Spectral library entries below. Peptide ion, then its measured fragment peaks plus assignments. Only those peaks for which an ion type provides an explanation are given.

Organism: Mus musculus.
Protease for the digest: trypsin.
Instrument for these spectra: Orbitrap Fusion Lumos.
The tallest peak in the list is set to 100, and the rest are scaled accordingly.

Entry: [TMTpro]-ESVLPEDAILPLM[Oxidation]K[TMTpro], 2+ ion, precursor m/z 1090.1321
305.215;20 <whole tag>,
342.130;14 <internal-PED>,
413.167;9 <internal-PEDA>,
434.257;31 <b1>,
451.320;28 <y1>,
521.289;45 <b2>,
526.251;9 <internal-PEDAI>,
534.358;15 <y2-CH4SO>,
592.363;25 <a3>,
598.357;10 <y2>,
602.346;15 <b3-H2O>,
620.358;84 <b3>,
705.444;8 <a4>,
733.441;100 <b4>,
744.494;83 <y4-CH4SO>,
808.493;40 <y4>,
857.577;19 <y5-CH4SO>,
921.581;10 <y5>,
1074.567;34 <b7>,
1258.688;20 <b9>,
1371.771;12 <b10>
Probability correct: 0.99

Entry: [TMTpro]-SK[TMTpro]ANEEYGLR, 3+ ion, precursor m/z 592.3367
136.075;10 <immonium Y>,
158.092;20 <y1-NH3>,
175.118;82 <y1>,
271.176;9 <y2-NH3>,
305.213;24 <whole tag>,
328.197;14 <y3-NH3>,
345.223;14 <y3>,
392.246;18 <b1>,
412.777;13 <b2²⁺>,
491.259;12 <y4-NH3>,
508.287;100 <y4>,
586.662;15 <precursor-NH3³⁺>,
637.329;40 <y5>,
748.365;6 <y6-H2O>,
766.372;12 <y6>,
792.428;7 <b9-NH3²⁺>,
862.397;8 <y7-H2O>,
880.417;18 <y7>,
895.584;12 <b3>,
951.452;32 <y8>,
1009.627;17 <b4>,
1138.671;39 <b5>,
1239.716;15 <a6>,
1267.711;63 <b6>,
1383.751;11 <y9>,
1430.772;21 <b7>,
1487.797;58 <b8>
Probability correct: 0.99